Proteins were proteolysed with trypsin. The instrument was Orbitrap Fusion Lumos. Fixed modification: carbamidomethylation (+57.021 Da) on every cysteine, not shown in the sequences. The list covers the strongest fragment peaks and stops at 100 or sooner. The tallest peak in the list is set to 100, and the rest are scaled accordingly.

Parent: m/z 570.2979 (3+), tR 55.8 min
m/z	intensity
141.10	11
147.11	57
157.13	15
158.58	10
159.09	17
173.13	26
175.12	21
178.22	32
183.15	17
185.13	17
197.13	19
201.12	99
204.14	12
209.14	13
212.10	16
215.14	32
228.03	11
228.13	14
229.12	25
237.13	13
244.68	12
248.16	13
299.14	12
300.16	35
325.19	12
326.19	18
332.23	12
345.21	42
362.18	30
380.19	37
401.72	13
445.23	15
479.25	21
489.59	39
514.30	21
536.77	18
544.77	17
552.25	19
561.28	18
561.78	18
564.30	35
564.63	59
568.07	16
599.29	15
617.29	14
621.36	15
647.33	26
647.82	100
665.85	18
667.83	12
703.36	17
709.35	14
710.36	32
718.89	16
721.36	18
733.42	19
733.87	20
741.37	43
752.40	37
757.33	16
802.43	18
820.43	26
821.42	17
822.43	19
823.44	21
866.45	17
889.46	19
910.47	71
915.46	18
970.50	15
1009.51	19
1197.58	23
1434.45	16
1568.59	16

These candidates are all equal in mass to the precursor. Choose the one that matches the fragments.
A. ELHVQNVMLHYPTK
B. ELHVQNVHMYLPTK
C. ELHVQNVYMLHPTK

The answer is B. How many b and y ions does each candidate match? 9 for A, 13 for B and 9 for C.

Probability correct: 99%
Peak labels: y_1 at 147.11 | a_2 at 215.14 | y_2 at 248.16 | y_3 at 345.21 | b_3-H2O at 362.18 | b_3 at 380.19 | b_7-H2O 2+ at 401.72 | y_7 2+ at 445.23 | b_8 2+ at 479.25 | y_12 3+ at 489.59 | b_9 2+ at 544.77 | p-H2O 3+ at 564.30 | p-NH3 3+ at 564.63 | b_10-H2O 2+ at 617.29 | y_5 at 621.36 | b_6-H2O at 703.36 | b_6 at 721.36 | y_12 2+ at 733.87 | y_6 at 752.40 | b_7-H2O at 802.43 | b_7 at 820.43 | y_7 at 889.46